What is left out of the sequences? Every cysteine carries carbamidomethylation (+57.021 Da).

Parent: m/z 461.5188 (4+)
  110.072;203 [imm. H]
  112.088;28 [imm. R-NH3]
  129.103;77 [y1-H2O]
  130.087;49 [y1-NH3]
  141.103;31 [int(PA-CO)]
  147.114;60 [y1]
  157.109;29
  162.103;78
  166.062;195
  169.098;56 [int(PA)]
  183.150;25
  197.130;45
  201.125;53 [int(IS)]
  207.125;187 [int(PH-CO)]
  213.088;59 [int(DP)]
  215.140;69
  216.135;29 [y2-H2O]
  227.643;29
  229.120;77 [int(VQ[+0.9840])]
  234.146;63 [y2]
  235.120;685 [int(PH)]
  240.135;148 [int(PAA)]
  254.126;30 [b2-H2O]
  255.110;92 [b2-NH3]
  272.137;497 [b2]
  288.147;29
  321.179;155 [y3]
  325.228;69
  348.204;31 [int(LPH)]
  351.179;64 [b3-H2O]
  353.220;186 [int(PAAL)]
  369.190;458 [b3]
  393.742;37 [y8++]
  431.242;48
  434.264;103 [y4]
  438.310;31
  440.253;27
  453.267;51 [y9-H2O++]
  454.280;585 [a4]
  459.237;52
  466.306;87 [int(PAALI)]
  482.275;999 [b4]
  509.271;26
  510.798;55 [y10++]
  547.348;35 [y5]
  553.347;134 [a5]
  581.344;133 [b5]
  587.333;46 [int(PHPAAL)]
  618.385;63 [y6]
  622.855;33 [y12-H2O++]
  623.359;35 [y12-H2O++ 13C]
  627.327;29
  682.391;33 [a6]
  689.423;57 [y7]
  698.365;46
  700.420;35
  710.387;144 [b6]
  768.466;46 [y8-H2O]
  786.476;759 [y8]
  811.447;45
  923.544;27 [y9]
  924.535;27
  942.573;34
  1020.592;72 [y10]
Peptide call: RDPLVQ[+0.9840]LPHPAALISSK
Confidence: 99%
Theoretical neutral mass: 1842.0363 Da
Matched intensity: 88%
Organism: Homo sapiens
Neutral mass: 1842.046 Da

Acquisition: This sample is of Homo sapiens origin. enzyme=trypsin. Ion dissociation was performed by HCD.